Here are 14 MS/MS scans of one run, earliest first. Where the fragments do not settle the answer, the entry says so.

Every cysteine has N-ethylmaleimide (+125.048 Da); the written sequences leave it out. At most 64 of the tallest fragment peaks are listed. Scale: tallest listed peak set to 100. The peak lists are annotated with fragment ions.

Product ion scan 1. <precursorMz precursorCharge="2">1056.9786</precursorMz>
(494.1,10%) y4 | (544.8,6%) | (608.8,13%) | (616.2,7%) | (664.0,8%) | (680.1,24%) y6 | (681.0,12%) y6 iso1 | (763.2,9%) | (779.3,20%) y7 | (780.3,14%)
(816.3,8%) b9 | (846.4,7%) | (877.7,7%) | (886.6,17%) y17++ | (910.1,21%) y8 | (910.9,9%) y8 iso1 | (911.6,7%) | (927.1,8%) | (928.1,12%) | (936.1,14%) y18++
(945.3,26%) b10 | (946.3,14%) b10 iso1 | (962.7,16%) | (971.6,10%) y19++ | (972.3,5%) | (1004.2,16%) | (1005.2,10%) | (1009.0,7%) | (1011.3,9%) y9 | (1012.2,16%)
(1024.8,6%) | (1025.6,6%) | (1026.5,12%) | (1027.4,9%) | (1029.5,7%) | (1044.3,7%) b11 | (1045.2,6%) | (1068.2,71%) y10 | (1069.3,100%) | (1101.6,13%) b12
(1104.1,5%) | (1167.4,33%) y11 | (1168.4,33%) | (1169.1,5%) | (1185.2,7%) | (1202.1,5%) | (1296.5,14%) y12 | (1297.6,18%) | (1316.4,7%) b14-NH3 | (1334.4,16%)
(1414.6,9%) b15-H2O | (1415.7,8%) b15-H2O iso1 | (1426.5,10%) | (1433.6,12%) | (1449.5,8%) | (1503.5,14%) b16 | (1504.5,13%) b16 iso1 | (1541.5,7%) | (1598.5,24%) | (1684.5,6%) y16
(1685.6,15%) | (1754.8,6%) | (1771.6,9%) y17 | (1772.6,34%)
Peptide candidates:
1) VAAVSSGDEEVGTMVADAM(ox)EK via the M+1 peak, 0.99

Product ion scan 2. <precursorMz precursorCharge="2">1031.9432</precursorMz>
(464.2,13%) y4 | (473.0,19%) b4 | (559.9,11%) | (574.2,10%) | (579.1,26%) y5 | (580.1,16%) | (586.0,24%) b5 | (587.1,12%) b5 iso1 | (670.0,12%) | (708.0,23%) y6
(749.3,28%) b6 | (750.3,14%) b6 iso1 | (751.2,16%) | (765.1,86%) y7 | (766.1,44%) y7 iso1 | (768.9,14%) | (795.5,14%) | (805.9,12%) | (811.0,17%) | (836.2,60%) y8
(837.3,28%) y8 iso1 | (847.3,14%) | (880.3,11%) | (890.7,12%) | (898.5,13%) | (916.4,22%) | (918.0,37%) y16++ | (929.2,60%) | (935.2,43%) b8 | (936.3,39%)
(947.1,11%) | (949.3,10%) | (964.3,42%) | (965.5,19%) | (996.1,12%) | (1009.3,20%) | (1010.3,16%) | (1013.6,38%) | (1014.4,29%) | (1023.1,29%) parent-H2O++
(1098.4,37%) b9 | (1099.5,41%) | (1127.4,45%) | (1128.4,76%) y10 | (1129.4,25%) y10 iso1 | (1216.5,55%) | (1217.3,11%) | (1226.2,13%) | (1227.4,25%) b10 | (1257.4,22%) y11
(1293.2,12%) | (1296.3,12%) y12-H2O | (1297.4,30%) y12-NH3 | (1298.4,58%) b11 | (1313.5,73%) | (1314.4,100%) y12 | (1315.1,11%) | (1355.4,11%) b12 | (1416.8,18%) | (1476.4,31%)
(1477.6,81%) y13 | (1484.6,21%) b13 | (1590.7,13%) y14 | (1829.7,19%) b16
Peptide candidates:
1) DIDELYGEYQ(deam)AGEDTESK, 0.80
2) DIDELYGEYQAGEDTESK via the M+1 peak, 0.10
A deamidated peptide is hard to tell from a heavier isotope of the unmodified one.

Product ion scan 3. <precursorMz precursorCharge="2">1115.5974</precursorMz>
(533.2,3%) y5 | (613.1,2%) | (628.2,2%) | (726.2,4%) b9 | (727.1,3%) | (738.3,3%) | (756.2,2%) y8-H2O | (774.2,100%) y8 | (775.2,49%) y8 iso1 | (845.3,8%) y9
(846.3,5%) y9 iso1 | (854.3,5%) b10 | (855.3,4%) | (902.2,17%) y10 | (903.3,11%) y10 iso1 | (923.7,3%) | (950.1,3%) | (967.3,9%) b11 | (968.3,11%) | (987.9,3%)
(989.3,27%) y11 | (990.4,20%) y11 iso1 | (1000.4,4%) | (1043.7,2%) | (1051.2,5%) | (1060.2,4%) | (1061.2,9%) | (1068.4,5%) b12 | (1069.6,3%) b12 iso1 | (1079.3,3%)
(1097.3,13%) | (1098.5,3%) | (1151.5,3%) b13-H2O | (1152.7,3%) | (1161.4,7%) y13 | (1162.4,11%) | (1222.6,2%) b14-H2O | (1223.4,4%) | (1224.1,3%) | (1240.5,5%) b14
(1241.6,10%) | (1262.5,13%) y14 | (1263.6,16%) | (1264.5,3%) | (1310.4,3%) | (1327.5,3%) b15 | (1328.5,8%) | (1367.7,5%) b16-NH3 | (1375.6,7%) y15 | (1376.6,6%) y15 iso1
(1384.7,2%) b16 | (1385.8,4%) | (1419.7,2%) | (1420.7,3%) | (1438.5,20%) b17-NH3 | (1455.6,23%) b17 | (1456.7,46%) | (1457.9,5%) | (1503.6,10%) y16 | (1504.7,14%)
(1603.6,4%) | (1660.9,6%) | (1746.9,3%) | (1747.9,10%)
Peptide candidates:
1) ALAGAVSGVQITTASGAPGSGTSIR via the M+1 peak, 0.85
2) ALAGAVSGVQ(deam)ITTASGAPGSGTSIR, 0.15
A deamidated peptide is hard to tell from a heavier isotope of the unmodified one.

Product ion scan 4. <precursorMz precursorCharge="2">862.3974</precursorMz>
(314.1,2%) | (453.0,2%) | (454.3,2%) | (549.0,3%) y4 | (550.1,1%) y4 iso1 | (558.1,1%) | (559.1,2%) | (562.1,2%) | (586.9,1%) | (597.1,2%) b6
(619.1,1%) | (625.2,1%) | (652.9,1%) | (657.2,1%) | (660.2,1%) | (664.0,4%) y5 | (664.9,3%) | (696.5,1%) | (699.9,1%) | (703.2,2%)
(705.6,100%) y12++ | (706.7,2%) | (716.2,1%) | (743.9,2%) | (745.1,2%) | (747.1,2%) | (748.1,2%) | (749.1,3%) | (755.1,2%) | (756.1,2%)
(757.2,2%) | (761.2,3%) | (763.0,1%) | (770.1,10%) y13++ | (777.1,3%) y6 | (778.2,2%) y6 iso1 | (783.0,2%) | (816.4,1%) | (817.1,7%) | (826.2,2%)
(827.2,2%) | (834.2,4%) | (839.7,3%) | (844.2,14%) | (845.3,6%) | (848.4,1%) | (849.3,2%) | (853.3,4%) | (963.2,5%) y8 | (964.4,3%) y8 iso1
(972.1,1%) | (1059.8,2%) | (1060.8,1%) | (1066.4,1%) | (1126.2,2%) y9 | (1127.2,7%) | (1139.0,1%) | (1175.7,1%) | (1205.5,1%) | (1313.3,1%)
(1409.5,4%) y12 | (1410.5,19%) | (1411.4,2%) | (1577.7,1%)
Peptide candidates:
1) LAEPGEYDALDDTWK via the M+1 peak, 0.99

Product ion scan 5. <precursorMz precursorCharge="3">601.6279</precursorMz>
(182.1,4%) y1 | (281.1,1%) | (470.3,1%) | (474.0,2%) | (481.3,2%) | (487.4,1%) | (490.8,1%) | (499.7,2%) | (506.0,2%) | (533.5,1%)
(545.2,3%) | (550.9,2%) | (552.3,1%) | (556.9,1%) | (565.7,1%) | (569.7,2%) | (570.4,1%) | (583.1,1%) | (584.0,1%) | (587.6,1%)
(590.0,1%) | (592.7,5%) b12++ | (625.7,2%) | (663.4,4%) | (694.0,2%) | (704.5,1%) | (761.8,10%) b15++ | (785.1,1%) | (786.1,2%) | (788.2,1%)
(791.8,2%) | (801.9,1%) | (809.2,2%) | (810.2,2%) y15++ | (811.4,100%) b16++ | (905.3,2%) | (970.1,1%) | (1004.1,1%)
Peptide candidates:
1) AIASHALSIFGDHSDVY, 0.99

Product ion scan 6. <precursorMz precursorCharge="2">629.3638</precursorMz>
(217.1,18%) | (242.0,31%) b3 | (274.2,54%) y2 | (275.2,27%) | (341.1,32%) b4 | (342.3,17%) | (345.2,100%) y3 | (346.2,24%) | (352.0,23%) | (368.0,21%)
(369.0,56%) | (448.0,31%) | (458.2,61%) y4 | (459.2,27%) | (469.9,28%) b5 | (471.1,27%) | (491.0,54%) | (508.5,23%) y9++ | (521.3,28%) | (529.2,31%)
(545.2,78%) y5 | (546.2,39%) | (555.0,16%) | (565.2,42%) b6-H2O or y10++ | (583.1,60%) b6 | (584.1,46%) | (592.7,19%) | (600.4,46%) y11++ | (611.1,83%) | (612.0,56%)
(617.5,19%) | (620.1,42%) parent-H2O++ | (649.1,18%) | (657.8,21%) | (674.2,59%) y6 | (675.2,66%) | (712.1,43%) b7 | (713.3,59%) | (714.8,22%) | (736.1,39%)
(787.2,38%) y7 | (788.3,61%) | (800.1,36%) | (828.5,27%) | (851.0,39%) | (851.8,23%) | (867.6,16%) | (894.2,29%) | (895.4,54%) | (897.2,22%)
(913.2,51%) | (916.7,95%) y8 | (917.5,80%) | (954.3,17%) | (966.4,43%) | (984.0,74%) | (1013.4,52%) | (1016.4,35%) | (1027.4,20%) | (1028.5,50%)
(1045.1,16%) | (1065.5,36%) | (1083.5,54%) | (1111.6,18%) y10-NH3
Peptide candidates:
1) GALVEIESIAVR via the M+1 peak, 0.99

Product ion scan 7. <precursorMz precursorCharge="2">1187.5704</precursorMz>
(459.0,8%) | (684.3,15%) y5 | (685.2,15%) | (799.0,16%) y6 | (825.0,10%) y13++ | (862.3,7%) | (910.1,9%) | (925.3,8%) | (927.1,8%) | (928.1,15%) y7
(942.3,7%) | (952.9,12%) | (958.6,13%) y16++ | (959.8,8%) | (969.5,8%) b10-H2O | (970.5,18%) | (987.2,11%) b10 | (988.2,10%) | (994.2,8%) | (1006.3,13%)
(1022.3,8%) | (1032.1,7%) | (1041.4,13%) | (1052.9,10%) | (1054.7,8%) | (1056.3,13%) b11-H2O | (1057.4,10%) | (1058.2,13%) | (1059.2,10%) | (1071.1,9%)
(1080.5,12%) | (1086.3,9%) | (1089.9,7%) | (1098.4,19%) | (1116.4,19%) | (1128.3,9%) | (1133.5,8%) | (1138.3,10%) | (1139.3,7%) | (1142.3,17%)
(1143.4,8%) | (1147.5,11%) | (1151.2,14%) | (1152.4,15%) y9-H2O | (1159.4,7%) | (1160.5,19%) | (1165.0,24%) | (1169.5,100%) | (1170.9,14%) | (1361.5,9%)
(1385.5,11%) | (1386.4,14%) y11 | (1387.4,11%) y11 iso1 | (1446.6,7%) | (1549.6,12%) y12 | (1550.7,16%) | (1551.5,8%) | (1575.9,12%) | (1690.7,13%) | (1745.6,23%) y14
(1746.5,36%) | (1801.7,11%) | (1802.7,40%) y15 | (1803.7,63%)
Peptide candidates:
1) IASDAIGPVYSELEEN(deam)PNYYK via the M+1 peak, 0.35
2) IASDAIGPVYSELEENPN(deam)YYK via the M+1 peak, 0.35
3) IASDAIGPVYSELEENPNYYK via the M+2 peak, 0.10
4) another sequence or form, 0.20
A deamidated peptide is hard to tell from a heavier isotope of the unmodified one.

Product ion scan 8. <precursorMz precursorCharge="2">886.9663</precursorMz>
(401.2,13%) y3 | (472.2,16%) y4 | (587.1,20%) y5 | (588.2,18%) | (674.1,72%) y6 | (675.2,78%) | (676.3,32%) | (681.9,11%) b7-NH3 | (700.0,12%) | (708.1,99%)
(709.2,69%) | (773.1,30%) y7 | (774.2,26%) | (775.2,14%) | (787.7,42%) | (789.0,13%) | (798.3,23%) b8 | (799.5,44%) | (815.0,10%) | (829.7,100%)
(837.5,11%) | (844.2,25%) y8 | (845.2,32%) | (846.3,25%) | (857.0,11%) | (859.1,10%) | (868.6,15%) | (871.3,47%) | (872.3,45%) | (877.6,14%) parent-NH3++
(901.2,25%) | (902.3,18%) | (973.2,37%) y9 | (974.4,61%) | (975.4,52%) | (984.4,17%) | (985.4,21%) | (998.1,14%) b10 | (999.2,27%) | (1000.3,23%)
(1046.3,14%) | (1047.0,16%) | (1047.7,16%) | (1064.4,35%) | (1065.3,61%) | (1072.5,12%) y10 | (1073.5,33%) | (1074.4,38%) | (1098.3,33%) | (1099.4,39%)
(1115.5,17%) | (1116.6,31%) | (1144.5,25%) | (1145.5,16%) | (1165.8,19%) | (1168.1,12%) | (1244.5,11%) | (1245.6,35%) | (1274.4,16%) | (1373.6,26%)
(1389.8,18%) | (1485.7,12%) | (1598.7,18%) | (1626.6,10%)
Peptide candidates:
1) VVGQDEAVEAVSDAIIR via the M+2 peak, 0.50
2) VVGQ(deam)DEAVEAVSDAIIR via the M+1 peak, 0.25
3) another sequence or form, 0.25
A deamidated peptide is hard to tell from a heavier isotope of the unmodified one.

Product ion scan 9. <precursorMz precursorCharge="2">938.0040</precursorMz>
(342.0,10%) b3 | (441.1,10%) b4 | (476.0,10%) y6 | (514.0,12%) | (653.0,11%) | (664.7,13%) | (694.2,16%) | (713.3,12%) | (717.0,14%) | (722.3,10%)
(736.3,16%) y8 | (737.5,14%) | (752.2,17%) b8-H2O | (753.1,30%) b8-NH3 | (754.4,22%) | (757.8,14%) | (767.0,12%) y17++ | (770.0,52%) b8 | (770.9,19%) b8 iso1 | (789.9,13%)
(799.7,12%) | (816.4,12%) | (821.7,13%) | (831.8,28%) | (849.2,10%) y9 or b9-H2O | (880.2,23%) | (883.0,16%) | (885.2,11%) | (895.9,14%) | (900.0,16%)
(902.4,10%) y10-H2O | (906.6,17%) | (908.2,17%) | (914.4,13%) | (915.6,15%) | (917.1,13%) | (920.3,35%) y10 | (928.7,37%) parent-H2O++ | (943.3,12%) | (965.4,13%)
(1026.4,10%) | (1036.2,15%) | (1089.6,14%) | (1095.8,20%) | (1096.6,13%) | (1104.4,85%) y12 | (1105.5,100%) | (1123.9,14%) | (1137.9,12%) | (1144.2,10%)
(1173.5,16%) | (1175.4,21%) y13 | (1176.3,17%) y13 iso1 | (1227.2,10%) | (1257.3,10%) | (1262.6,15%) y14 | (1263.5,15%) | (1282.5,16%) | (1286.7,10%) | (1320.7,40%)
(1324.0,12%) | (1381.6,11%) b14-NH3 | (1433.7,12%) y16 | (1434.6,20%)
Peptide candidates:
1) VLEVNGSAPSALFLAGGGSK via the M+1 peak, 0.75
2) VLEVN(deam)GSAPSALFLAGGGSK, 0.25
A deamidated peptide is hard to tell from a heavier isotope of the unmodified one.

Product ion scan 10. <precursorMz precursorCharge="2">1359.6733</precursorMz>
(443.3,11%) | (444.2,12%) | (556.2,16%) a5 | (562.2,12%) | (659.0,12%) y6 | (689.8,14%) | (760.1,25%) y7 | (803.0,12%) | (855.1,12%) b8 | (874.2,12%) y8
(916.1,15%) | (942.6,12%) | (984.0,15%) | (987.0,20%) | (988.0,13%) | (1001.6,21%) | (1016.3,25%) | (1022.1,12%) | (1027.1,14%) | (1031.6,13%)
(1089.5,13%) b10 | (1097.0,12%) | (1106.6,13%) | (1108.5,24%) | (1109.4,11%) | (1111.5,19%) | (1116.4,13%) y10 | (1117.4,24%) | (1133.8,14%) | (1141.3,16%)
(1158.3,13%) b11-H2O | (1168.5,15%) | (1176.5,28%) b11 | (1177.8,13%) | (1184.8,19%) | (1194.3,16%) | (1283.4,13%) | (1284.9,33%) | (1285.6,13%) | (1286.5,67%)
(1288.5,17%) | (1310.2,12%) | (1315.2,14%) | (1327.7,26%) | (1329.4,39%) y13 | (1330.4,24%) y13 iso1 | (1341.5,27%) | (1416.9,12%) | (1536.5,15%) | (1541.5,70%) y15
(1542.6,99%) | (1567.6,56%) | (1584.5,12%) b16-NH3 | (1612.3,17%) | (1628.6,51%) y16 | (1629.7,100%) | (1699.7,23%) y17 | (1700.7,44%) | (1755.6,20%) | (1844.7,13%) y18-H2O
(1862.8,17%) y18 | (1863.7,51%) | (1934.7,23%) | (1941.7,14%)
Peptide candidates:
1) LNNIEISAYASPDGGVELNTGLAENR via the M+1 peak, 0.90

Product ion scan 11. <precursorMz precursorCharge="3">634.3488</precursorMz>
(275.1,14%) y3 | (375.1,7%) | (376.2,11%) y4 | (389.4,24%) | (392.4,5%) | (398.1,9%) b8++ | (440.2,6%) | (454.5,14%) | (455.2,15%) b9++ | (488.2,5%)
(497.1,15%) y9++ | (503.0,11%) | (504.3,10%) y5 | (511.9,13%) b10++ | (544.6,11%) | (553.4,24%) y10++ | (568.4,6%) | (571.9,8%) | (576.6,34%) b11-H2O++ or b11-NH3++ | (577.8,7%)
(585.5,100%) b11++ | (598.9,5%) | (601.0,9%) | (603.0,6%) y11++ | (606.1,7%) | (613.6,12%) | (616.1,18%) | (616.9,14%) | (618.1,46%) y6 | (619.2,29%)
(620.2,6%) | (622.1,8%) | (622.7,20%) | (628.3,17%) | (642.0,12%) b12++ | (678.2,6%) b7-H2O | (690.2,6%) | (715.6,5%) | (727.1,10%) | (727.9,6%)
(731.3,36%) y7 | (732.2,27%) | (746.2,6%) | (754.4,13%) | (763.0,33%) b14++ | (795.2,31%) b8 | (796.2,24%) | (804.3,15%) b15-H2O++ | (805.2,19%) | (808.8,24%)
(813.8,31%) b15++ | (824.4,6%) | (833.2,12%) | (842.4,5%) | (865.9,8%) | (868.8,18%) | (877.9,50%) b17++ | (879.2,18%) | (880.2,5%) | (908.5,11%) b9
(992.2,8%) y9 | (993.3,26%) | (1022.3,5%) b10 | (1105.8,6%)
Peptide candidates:
1) HLSLSGTVINFLNQTGAK via the M+1 peak, 0.98

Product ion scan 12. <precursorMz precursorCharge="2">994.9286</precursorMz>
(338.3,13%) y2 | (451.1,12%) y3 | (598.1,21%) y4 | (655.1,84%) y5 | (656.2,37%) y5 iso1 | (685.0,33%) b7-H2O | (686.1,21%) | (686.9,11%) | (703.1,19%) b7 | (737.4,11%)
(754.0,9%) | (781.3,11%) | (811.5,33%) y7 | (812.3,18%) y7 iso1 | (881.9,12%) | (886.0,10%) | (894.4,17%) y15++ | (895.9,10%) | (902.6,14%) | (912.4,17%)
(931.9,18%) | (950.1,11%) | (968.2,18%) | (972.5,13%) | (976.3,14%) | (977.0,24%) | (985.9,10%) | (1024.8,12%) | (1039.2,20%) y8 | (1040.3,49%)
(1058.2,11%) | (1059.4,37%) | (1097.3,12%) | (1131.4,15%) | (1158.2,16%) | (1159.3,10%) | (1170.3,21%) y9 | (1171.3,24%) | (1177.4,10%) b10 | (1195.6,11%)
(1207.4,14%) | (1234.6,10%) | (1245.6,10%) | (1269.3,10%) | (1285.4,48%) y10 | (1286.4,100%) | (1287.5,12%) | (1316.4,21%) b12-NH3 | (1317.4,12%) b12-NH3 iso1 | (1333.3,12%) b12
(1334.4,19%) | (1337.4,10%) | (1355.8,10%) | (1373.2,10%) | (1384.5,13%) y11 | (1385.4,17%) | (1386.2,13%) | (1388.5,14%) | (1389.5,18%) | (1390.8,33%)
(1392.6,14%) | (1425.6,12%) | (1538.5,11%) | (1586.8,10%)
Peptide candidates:
1) EASDSNVDMCGVGFLYR via the M+1 peak, 0.99

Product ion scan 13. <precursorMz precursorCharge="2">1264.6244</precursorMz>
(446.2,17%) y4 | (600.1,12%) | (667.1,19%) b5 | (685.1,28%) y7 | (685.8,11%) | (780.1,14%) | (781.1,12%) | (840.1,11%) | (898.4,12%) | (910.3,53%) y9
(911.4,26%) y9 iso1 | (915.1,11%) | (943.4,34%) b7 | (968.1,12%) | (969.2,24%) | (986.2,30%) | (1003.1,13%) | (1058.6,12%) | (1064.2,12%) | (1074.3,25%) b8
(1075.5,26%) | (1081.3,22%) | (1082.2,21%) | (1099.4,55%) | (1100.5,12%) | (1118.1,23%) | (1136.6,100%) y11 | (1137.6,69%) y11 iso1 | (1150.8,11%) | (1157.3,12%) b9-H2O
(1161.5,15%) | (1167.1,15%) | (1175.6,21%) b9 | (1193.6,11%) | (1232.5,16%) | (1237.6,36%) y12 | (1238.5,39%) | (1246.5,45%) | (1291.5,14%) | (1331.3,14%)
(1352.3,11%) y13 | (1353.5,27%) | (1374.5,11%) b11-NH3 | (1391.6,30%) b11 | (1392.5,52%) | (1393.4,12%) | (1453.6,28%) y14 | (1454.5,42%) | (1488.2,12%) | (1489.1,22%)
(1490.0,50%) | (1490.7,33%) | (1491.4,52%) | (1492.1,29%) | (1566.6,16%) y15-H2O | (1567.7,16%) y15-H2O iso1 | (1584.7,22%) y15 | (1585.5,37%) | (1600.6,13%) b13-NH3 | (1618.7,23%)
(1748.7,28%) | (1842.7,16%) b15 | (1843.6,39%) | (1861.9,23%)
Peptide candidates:
1) LYYQVLYMTDTPEPQPAALEGK via the M+1 peak, 0.95

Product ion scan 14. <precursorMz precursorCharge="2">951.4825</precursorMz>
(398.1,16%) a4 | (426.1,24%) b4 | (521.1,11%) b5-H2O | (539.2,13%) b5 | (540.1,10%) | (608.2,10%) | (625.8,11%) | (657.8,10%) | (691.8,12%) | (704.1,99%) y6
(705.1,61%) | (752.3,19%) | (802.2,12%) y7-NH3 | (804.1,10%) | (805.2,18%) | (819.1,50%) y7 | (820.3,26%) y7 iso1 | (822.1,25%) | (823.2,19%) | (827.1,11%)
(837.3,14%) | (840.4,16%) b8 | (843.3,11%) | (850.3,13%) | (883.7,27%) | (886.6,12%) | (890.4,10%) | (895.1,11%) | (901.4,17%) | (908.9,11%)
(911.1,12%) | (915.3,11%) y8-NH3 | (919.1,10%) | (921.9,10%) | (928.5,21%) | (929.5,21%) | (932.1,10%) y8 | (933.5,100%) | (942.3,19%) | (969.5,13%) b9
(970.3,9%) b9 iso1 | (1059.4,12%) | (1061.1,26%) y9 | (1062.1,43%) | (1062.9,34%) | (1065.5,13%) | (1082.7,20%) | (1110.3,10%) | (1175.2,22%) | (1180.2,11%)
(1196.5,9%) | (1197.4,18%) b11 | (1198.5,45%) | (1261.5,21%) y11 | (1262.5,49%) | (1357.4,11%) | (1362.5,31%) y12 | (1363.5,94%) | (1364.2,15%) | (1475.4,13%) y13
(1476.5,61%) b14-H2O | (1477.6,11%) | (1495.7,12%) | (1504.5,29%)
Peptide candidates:
1) TPNIITSLELDPAEMEK via the M+1 peak, 0.90

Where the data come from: The protein sample was treated with trypsin for digestion. Spectra from Orbitrap Fusion Lumos, fragmentation method CID. Expect fragment mass errors of up to 0.5 m/z.